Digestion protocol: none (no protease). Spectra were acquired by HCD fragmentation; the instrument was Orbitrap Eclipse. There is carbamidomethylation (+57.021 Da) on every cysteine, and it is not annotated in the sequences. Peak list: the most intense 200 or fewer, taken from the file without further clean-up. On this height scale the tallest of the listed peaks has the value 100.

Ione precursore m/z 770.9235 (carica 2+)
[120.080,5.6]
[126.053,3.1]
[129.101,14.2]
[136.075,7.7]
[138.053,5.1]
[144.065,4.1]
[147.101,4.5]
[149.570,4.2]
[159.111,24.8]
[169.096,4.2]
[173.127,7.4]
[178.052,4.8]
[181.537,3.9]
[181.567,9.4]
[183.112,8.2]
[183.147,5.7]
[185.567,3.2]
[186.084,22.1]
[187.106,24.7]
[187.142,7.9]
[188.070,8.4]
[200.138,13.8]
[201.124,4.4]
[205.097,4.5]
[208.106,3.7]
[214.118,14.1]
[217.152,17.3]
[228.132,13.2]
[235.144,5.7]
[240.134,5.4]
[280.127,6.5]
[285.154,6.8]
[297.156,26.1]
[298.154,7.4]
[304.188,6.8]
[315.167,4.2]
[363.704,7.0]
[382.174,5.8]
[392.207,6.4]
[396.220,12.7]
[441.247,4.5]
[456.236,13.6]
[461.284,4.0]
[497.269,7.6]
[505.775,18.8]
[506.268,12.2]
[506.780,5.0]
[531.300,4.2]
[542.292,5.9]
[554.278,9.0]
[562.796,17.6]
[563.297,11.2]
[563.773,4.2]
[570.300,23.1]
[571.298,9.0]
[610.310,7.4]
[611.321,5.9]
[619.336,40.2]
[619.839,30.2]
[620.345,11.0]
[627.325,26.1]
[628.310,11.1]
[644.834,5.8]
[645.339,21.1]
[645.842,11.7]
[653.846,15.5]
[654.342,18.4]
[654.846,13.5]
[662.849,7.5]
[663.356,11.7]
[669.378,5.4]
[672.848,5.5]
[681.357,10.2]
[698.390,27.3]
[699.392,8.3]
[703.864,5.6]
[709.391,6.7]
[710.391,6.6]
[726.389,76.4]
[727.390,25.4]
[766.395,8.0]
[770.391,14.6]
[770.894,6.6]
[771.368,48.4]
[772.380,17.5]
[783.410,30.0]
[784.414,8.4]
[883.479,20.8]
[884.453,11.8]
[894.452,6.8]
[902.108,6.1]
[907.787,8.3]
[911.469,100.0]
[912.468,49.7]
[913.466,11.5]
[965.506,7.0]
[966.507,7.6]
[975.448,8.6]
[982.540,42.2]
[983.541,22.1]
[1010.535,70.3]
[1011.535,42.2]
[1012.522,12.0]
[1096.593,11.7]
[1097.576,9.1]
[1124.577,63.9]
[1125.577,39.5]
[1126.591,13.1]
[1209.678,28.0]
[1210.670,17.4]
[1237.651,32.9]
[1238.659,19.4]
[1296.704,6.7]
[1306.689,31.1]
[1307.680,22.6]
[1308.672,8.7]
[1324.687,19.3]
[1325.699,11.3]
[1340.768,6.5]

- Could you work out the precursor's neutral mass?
  Neutral mass = 2 × (m/z − 1.00728) = 1539.832 Da.

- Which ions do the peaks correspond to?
  217.152 -> y2 +VV, 304.188 -> y3 +S, 570.300 -> b5, 627.325 -> b6 +G, 726.389 -> b7 +V, 363.704 -> b7++, 783.410 -> b8 +G, 392.207 -> b8++, 911.469 -> b9 +Q, 456.236 -> b9++, 1010.535 -> b10 +V, 505.775 -> b10++, 1124.577 -> b11 +N, 562.796 -> b11++, 1237.651 -> b12 +I, 619.336 -> b12++, 1324.687 -> b13 +S, 662.849 -> b13++, 766.395 -> b8-NH3, 894.452 -> b9-NH3, 497.269 -> b10-NH3++, 554.278 -> b11-NH3++, 1306.689 -> b13-H2O, 653.846 -> b13-H2O++, 654.342 -> b13-NH3++, 703.864 -> b14-NH3++, 698.390 -> a7, 883.479 -> a9, 982.540 -> a10, 1296.704 -> a13, 159.111 -> int. SV-CO, 169.096 -> int. SV-H2O, 173.127 -> int. IS-CO, 183.112 -> int. IS-H2O, 187.106 -> int. SV, 200.138 -> int. LN-CO, 201.124 -> int. IS, 214.118 -> int. VN, 228.132 -> int. LN, 285.154 -> int. LNG, 297.156 -> int. NIS-H2O, 315.167 -> int. NIS, 563.297 -> b11++ isotope, 571.298 -> b5 isotope, 619.839 -> b12++ isotope, 620.345 -> b12++ 2nd isotope, 654.846 -> b13-NH3++ isotope, 663.356 -> b13++ isotope, 699.392 -> a7 isotope, 727.390 -> b7 isotope, 784.414 -> b8 isotope, 912.468 -> b9 isotope, 913.466 -> b9 2nd isotope, 983.541 -> a10 isotope, 1011.535 -> b10 isotope, 1125.577 -> b11 isotope, 1238.659 -> b12 isotope, 1325.699 -> b13 isotope

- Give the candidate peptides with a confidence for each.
  RLNGEGVGQVNISVV
Reliability: firm
Runners-up: none in contention

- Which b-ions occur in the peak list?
  b5, b6, b7, b8, b9, b10, b11, b12 and b13.

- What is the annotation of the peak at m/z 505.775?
  Peak m/z 505.775 -> b10++: the first 10 residues (RLNGEGVGQV), charge 2+.

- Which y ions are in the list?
  y2 and y3.

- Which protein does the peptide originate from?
  Keratin, type II cytoskeletal 6A (KRT6A, P02538), residues 475 to 489 (shared; other genes: 1).